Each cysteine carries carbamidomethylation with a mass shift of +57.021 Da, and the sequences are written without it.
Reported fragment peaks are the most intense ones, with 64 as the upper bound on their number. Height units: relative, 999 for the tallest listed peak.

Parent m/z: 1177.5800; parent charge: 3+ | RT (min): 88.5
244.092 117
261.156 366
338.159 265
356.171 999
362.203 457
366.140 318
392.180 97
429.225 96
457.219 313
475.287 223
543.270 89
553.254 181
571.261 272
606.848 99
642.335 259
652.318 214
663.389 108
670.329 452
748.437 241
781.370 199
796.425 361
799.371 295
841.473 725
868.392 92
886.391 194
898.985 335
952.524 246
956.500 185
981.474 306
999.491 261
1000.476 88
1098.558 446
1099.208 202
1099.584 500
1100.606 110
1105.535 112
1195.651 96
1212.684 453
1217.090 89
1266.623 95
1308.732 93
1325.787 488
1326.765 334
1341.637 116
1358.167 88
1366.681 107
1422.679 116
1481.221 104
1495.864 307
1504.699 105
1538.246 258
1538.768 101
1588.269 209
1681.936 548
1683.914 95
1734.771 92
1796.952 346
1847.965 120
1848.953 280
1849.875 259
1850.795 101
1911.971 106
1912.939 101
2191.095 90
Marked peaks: NE internal (244.092); y2 (261.156); b3-H2O (338.159); b3 (356.171); y3 (362.203); a4 (429.225); b4 (457.219); y4 (475.287); a5 (543.270); b5-H2O (553.254); b5 (571.261); y10^2 (606.848); a6 (642.335); b6-H2O (652.318); y11^2 (663.389); b6 (670.329); y13^2 (748.437); b7-H2O (781.370); y7 (796.425); b7 (799.371); y15^2 (841.473); b8-H2O (868.392); b8 (886.391); y16^2 (898.985); y8 (952.524); y17^2 (956.500); b9-H2O (981.474); b9 (999.491); b10 (1098.558); y9 (1099.584); y10-NH3 (1195.651); y10 (1212.684); y21^2 (1217.090); y22^2 (1266.623); y11-NH3 (1308.732); y11 (1325.787); b12 (1341.637); y24-NH3^2 (1358.167); y24^2 (1366.681); y25-NH3^2 (1422.679); y13 (1495.864); b13 (1504.699); y28^2 (1588.269); y15 (1681.936); b15 (1734.771); y16 (1796.952); y17 (1911.971)
Possible identities:
1) FAHTNVESLVNEYDDN(+0.98)GEGIILFRPSHLTNK (near certain)
Chemical formula: C156H236N42O52
Calculated monoisotopic mass: 3529.7114 Da
Error: +1.9 ppm
Share of listed intensity explained: 82%
Cleavages seen: 22 of 30
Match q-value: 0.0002
Protein match: Protein disulfide-isomerase A3 (PDIA3, P30101)
Organism: Homo sapiens
Stretches of unproven order: F1-H3, N11-E12, G17-E18, G19-I20, P25-H27, N30-K31

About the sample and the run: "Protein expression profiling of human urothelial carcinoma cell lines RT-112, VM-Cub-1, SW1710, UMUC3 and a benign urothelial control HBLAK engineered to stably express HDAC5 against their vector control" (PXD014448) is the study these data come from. The sample was sourced from Homo sapiens. Sample details: strain: HBLAK; material: cultured cells; genotype: empty vector control; health: benign urothelial; medium: CnT-Prime epithelial culture medium. Protease used: trypsin. The spectra come from Q Exactive, and fragmentation was by HCD.